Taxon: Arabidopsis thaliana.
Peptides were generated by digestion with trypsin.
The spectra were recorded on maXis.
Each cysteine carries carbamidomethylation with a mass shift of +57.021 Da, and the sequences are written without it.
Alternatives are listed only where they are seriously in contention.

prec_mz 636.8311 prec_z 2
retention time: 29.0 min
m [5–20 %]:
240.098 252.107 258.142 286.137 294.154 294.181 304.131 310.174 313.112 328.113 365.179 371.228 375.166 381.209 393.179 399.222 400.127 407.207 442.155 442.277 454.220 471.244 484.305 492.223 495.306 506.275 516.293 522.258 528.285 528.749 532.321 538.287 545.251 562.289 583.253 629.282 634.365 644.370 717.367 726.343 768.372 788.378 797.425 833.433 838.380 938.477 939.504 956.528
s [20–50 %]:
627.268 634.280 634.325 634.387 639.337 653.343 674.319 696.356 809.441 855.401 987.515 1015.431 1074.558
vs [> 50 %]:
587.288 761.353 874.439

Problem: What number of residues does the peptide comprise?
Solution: 13 amino acid residues.

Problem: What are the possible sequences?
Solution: {"TPSLLSSPGNSGR": "confident, 99%"}

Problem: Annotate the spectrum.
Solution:
587.288 → y6
294.154 → y6(2+)
674.319 → y7 +S
761.353 → y8 +S
874.439 → y9 +L
987.515 → y10 +L
1074.558 → y11 +S
286.137 → b3 +TPS
399.222 → b4 +L
381.209 → b4-18
258.142 → a3
371.228 → a4

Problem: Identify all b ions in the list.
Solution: b3 and b4.